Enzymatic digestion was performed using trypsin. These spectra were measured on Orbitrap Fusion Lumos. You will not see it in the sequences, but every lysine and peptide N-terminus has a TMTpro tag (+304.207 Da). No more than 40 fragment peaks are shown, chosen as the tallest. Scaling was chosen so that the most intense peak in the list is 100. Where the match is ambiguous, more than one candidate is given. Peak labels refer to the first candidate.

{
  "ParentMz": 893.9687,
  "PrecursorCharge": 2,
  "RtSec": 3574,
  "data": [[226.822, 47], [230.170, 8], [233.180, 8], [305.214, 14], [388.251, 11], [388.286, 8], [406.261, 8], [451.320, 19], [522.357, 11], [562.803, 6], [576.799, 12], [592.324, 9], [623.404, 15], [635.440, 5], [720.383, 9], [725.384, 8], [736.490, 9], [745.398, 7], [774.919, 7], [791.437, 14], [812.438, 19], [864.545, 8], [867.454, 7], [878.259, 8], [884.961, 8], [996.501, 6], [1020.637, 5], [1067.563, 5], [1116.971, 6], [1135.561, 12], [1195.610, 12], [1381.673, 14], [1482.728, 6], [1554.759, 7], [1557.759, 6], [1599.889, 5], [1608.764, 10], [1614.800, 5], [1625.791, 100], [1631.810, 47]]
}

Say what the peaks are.
791.437  y7
1195.610  y10 +QFE
1381.673  y12 +GE
406.261  b1 +T
592.324  b3 +GE
720.383  b4 +Q
867.454  b5 +F
996.501  b6 +E
576.799  b7++ +R
725.384  b10++ +PVT
774.919  b11++ +V
1135.561  b7-NH3
884.961  parent-H2O++
305.214  tag ion

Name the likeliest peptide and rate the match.
  TGEQFERPVTVGY (99%)

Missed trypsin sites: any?
No site was missed.

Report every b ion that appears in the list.
b1, b3, b4, b5, b6, b7, b10 and b11.

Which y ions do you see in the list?
y7, y10 and y12.